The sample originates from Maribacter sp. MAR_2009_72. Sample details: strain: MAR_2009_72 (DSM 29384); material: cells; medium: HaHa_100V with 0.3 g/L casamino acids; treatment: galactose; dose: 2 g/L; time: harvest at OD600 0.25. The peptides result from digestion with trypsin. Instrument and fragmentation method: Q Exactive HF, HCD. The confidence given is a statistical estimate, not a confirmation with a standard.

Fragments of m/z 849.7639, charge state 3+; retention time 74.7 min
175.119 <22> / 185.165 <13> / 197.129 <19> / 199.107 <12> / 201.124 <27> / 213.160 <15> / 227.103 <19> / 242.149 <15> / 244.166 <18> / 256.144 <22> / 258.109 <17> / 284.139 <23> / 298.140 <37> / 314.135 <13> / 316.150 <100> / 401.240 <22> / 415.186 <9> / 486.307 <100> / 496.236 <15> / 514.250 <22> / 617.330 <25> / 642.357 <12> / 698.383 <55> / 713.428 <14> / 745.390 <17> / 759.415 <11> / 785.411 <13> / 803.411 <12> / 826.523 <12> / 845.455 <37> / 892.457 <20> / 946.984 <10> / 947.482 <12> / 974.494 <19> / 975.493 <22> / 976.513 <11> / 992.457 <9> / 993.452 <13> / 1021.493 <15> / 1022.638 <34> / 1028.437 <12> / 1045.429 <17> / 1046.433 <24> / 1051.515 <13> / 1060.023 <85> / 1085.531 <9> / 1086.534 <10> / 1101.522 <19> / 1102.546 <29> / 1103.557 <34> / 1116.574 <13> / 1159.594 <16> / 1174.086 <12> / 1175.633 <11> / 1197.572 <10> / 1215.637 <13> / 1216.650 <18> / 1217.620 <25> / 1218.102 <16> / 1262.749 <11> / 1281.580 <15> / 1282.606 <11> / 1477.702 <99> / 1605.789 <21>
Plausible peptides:
  ISDLPESTVKPVMEEFQAELER - 99%
Modified residues: none
Elemental formula: C111H179N27O39S
Monoisotopic mass: 2546.2574 Da
Bond coverage: 12 of 21
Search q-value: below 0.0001
Identified fragments:
- y1, 175.119
- y5, 617.330
- y6, 745.390
- y7, 892.457
- y8, 1021.493
- y10, 1281.580
- y12, 1477.702
- y13, 1605.789
- y13^2, 803.411
- y16^2, 946.984
- y18^2, 1060.023
- y19^2, 1116.574
- y20^2, 1174.086
- b2, 201.124
- b3, 316.150
- y18-NH3^2, 1051.515
- b3-H2O, 298.140
- internal PES, 314.135
- internal PEST, 415.186
- internal PESTV, 514.250
- y16^2+i, 947.482